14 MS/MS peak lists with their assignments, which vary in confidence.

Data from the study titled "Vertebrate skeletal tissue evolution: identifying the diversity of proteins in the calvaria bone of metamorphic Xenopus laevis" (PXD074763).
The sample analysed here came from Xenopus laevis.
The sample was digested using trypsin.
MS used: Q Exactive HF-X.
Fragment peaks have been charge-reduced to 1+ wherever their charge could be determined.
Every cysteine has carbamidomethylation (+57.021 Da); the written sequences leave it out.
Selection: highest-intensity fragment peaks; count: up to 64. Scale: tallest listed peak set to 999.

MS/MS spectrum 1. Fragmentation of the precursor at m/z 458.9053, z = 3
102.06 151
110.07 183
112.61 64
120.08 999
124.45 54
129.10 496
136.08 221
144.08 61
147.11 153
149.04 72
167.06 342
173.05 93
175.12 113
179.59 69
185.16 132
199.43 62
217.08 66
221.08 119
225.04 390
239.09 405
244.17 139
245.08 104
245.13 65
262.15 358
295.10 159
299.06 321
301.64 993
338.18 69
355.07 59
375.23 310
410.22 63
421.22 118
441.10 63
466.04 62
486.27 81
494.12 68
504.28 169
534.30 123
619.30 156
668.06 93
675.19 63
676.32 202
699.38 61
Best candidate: unknown

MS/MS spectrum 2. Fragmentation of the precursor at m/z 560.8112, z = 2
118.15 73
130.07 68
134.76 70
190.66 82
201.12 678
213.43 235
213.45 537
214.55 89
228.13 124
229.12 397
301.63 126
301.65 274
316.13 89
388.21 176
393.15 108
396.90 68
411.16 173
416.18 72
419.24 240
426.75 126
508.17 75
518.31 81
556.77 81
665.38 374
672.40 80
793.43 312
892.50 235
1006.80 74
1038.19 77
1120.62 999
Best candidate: DIVQFVPFR (0.95)
Interpreted peaks: 201.12 (a2) | 229.12 (b2) | 665.38 (y5) | 793.43 (y6) | 419.24 (y3) | 892.50 (y7) | 518.31 (y4)

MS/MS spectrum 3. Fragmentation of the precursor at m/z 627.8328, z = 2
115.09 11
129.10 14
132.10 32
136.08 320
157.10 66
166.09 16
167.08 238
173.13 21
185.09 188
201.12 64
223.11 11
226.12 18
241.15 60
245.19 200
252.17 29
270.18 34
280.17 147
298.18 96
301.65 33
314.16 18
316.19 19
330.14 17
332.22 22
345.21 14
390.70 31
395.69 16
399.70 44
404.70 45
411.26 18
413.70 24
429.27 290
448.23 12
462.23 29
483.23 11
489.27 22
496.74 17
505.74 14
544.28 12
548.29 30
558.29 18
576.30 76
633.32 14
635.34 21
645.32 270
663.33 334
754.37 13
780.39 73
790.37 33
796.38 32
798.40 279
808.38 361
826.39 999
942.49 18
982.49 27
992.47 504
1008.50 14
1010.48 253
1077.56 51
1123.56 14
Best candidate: ISKGSFSSESIL (0.85)
Interpreted peaks: 992.47 (b10-18) | 1010.48 (b10) | 245.19 (y2) | 201.12 (b2) | 132.10 (y1) | 548.29 (y5) | 462.23 (b9^2+) | 982.49 (a10) | 332.22 (y3) | 173.13 (a2) | 496.74 (b10-18^2+) | 1123.56 (b11) | 505.74 (b10^2+)

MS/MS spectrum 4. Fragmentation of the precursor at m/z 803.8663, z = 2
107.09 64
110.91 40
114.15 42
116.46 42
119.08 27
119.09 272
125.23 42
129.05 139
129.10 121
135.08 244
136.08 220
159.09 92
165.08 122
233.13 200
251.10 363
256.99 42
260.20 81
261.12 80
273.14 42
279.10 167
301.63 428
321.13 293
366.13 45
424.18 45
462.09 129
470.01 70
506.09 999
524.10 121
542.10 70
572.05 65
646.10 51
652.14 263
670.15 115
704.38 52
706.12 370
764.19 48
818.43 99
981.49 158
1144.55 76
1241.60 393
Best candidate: no reliable match

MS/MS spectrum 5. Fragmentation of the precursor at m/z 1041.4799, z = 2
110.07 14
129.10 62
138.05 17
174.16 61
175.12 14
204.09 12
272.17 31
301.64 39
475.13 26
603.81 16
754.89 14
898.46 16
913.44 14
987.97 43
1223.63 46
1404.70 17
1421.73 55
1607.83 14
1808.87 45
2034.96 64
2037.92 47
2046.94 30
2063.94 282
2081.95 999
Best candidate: no confident match

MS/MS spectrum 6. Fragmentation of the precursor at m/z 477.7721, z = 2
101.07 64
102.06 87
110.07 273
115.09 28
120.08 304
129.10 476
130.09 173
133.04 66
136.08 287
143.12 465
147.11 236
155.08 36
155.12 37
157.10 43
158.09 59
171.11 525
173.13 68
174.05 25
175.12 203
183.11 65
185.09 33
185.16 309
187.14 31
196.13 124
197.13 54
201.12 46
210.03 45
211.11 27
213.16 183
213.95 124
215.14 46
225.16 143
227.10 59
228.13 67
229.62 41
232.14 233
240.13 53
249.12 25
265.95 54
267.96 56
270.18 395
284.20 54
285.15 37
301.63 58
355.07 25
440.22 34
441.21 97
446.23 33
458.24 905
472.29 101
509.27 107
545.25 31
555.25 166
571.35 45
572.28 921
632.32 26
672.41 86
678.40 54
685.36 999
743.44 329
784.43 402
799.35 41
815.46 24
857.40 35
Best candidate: GLVLNPEGR (0.95)
Interpreted peaks: 685.36 (y6) | 572.28 (y5) | 458.24 (y4) | 171.11 (b2) | 143.12 (a2) | 784.43 (y7) | 270.18 (b3) | 185.16 (internal LV-28) | 232.14 (y2) | 175.12 (y1) | 213.16 (internal LV) | 555.25 (y5-17) | 441.21 (y4-17) | 102.06 (immonium E) | 228.13 (internal LN) | 227.10 (internal PE) | 158.09 (y1-17) | 229.62 (y4^2+) | 440.22 (y4-18)

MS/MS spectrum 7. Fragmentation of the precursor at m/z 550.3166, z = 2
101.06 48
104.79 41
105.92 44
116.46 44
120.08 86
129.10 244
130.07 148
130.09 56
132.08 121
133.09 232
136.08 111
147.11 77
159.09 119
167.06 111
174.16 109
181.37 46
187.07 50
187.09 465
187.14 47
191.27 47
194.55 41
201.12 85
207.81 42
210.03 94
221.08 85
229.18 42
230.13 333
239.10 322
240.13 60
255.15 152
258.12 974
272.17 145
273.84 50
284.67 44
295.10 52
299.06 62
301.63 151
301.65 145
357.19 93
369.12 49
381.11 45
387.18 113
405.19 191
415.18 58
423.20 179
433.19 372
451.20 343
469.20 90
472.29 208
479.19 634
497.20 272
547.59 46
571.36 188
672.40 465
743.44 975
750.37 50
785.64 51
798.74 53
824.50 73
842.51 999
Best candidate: none found

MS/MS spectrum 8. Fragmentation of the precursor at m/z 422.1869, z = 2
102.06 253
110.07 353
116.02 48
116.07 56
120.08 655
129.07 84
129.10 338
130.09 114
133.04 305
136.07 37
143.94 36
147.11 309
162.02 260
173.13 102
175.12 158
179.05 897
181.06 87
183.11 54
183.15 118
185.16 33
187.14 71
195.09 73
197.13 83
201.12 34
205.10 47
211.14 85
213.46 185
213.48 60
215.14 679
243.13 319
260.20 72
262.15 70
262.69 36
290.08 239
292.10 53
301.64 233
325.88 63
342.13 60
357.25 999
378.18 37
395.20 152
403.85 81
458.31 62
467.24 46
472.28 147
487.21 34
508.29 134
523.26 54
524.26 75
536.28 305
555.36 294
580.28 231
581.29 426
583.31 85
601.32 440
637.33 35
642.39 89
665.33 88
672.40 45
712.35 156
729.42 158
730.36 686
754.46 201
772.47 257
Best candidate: none found

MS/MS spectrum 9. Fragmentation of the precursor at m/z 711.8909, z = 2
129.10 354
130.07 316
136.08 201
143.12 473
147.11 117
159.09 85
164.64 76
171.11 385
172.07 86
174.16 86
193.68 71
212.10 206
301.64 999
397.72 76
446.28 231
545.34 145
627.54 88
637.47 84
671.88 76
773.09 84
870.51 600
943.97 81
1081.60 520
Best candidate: AVGNPNPDIVWLK (0.98)
Interpreted peaks: 870.51 (y7) | 1081.60 (y9) | 143.12 (a2) | 171.11 (b2) | 129.10 (y1-18) | 446.28 (y3) | 212.10 (internal NP) | 545.34 (y4) | 147.11 (y1) | 172.07 (internal GN) | 159.09 (immonium W)

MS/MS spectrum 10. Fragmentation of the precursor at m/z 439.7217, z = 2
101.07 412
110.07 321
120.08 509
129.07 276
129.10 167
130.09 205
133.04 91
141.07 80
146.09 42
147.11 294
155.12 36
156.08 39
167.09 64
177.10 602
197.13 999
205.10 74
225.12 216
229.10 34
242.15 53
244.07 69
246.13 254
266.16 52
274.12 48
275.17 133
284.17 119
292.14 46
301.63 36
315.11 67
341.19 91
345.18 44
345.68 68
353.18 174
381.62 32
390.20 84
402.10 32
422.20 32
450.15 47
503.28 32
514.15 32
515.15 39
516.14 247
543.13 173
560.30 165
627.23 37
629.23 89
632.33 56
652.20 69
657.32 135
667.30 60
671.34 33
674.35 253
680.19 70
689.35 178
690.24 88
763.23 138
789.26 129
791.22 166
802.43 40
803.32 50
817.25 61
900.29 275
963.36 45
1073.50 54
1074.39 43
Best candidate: GFNGLDGAK (0.95)
Interpreted peaks: 177.10 (a2) | 120.08 (immonium F) | 147.11 (y1) | 674.35 (y7) | 130.09 (y1-17) | 129.10 (y1-18) | 560.30 (y6) | 657.32 (y7-17) | 275.17 (y3) | 390.20 (y4) | 205.10 (b2) | 503.28 (y5)

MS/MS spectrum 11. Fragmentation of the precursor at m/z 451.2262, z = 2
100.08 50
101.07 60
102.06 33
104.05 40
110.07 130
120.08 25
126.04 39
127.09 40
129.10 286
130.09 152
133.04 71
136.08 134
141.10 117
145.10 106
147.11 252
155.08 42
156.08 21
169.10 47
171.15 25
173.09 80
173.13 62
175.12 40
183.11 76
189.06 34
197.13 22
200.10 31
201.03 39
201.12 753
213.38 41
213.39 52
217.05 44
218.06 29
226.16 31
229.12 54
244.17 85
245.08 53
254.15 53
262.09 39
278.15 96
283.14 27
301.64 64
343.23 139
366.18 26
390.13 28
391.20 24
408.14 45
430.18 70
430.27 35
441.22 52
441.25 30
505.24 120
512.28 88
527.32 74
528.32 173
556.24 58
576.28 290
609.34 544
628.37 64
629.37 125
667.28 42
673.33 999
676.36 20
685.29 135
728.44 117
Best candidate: DLPANM[Oxidation]PK (0.95)
Interpreted peaks: 673.33 (y6) | 201.12 (a2) | 609.34 (y6-64) | 576.28 (y5) | 129.10 (y1-18) | 147.11 (y1) | 130.09 (y1-17) | 505.24 (y4) | 141.10 (internal PA-28) | 512.28 (y5-64) | 244.17 (y2) | 430.18 (internal PANM[Oxidation]) | 229.12 (b2) | 169.10 (internal PA) | 104.05 (immonium M) | 262.09 (internal NM[Oxidation]) | 226.16 (y2-18) | 441.25 (y4-64) | 283.14 (internal PAN) | 391.20 (y3)

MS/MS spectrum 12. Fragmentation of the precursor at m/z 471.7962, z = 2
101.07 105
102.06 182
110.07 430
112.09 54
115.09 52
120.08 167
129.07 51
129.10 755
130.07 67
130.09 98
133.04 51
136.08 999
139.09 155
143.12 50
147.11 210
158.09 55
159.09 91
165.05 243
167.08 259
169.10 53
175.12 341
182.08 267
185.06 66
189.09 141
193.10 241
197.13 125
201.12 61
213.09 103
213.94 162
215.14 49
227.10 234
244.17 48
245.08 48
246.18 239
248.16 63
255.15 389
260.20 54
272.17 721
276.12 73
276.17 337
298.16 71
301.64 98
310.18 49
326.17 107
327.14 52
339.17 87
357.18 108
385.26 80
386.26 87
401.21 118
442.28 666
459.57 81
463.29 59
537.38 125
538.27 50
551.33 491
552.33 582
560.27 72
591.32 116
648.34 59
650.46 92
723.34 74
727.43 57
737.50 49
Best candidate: no peptide assigned

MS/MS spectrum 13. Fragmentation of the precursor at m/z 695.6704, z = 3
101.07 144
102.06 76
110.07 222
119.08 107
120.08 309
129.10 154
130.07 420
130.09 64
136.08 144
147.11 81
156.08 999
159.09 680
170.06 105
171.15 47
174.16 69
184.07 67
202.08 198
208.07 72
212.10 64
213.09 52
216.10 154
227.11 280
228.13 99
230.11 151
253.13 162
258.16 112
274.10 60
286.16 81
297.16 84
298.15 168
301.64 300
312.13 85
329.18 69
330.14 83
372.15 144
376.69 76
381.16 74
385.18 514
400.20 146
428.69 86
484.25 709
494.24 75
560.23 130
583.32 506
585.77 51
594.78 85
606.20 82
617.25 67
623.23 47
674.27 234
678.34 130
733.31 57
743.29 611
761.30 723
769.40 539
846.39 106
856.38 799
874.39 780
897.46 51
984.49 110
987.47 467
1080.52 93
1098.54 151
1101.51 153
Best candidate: unknown

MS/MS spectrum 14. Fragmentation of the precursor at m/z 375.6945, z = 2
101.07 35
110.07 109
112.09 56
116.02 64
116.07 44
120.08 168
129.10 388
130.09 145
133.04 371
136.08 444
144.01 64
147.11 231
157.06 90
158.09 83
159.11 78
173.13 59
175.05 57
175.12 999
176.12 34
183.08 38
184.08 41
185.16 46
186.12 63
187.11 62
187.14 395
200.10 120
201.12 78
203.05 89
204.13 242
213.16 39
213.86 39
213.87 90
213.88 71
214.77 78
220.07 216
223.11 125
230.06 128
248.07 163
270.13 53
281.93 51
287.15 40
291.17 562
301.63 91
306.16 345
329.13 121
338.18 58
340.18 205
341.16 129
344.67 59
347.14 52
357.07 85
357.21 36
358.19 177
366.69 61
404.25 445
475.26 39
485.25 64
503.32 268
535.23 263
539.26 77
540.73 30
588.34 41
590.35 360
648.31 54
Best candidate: CSVLSGK (0.95)
Interpreted peaks: 291.17 (y3) | 404.25 (y4) | 129.10 (y1-18) | 133.04 (a1) | 590.35 (y6) | 503.32 (y5) | 204.13 (y2) | 147.11 (y1) | 220.07 (a2) | 248.07 (b2) | 130.09 (y1-17) | 230.06 (b2-18) | 329.13 (b3-18) | 186.12 (y2-18) | 187.11 (y2-17) | 366.69 (precursor-18^2+) | 347.14 (b3)